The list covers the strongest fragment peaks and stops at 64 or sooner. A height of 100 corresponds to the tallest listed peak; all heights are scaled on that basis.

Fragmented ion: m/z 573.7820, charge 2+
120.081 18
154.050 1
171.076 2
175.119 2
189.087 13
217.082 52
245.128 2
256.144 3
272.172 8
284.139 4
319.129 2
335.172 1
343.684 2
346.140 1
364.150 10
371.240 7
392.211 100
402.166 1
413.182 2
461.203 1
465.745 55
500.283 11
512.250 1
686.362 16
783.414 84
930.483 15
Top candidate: SEFPWEVPR - confident, 99%
Modifications: none
Molecular formula: C54H75N13O15
Calculated monoisotopic mass: 1145.5506 Da
Precursor error: -1.0 ppm
Bond coverage: 7 of 8
Order taken from the database: S1-E2
Labelled peaks: 120.081 Imm-F; 175.119 y_1; 189.087 a_2; 217.082 b_2; 245.128 internal FP; 256.144 internal PW-CO; 272.172 y_2; 284.139 internal PW; 335.172 y_5-NH3^2; 343.684 y_5^2; 346.140 b_3-H2O; 364.150 b_3; 371.240 y_3; 392.211 y_6^2; 413.182 internal PWE; 461.203 b_4; 465.745 y_7^2; 500.283 y_4; 512.250 internal PWEV; 686.362 y_5; 783.414 y_6; 930.483 y_7

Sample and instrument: Sample conditions: run type: standard. Fragmentation | HCD. Origin: chemical peptide synthesis.